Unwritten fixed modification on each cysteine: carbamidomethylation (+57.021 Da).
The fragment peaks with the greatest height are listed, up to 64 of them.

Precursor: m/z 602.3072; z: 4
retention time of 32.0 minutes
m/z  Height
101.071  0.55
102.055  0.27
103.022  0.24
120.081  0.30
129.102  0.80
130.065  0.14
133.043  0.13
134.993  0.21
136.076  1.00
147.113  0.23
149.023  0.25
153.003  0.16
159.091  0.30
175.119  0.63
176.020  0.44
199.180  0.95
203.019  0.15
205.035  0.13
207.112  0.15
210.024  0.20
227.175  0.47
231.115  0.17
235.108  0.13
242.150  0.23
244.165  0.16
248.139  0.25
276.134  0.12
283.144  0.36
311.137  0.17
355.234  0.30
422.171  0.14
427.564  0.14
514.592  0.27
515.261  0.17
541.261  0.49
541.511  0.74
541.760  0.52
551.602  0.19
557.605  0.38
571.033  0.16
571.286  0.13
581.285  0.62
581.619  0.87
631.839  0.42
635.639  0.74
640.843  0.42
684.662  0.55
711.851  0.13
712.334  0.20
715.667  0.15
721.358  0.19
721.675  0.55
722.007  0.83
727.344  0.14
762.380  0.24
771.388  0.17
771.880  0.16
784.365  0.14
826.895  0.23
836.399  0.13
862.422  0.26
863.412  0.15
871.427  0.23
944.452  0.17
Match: LLQFYAETCPAPERGGAVRDR - 90%
Modified residues: only the fixed ones
Calculated mass: 2405.1910 Da
Intensity explained: 57%
Backbone bonds with an ion: 8 of 20
From protein: Unconventional myosin-Ic (MYO1C, O00159)
Protein positions: 153-173
Species: Homo sapiens
Measured neutral mass: 2405.200 Da
Residues the ladder does not order: T8-C9, P10-D20
Peak annotations: 136.08 imm Y, 199.18 a2, 581.62 y16^3+i, 635.64 y17^3, 175.12 y1, 581.29 y16^3, 101.07 imm Q, 684.66 y18^3, 227.18 b2, 640.84 y12^2, 631.84 y12-H2O^2, 557.61 y15^3, 283.14 FY-CO internal, 120.08 imm F, 355.23 b3, 102.06 imm E, 514.59 y14^3, 862.42 y16-H2O^2, 248.14 QF-CO internal, 762.38 y14-H2O^2, 242.15 LQ internal, 826.90 y15-H2O^2, 871.43 y16^2, 311.14 FY internal, 771.39 y14^2, 207.11 YA-CO internal, 727.34 y19^3, 427.56 y12^3, 235.11 YA internal, 133.04 imm C(cam), 711.85 y13-H2O^2, 276.13 QF internal

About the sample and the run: Sampled organism(s): Homo sapiens. The sample: strain: HUVEC; material: endothelial cell lysate immunoprecipitate; genotype: p130Cas 15F mutant overexpression; treatment: VEGF; time: 30 min; extract: p130Cas IP; method: nanoLC-MS/MS Q Exactive, label-free DDA. Cleaved with trypsin. Fragmentation: HCD.